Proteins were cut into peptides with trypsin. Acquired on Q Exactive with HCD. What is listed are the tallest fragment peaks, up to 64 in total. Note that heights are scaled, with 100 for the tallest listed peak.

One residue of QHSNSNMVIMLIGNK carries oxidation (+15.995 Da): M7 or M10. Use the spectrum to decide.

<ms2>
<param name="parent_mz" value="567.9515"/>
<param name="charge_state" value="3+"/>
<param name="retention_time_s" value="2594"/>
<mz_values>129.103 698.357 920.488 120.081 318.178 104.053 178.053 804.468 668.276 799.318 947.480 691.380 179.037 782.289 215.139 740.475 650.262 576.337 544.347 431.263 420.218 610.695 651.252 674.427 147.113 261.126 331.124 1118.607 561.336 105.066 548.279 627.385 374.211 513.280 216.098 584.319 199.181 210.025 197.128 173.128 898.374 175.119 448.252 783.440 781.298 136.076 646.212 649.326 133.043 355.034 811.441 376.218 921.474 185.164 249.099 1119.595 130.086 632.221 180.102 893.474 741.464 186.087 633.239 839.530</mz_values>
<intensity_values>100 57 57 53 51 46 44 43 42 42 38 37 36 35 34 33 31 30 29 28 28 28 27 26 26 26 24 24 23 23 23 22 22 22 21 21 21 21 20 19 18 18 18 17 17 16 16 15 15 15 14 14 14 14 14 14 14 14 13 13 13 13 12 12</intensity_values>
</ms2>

When tested against y6 at 691.380, b7 at 799.318 and y7 at 804.468, the placement at M10 holds and the placement at M7 does not. Modification site M10, peptide QHSNSNMVIM[Oxidation]LIGNK.

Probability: 0.99
Peak annotations: {"y1-H2O": 129.103, "y3": 318.178, "Imm-M": 104.053, "y7": 804.468, "b6": 668.276, "b7": 799.318, "y6": 691.380, "b7-NH3": 782.289, "b6-H2O": 650.262, "y5": 544.347, "y4": 431.263, "b6-NH3": 651.252, "y1": 147.113, "y6-CH4SO": 627.385, "internal IM[Oxidation]L": 374.211, "b7-H2O": 781.298, "b2-NH3": 249.099, "y1-NH3": 130.086}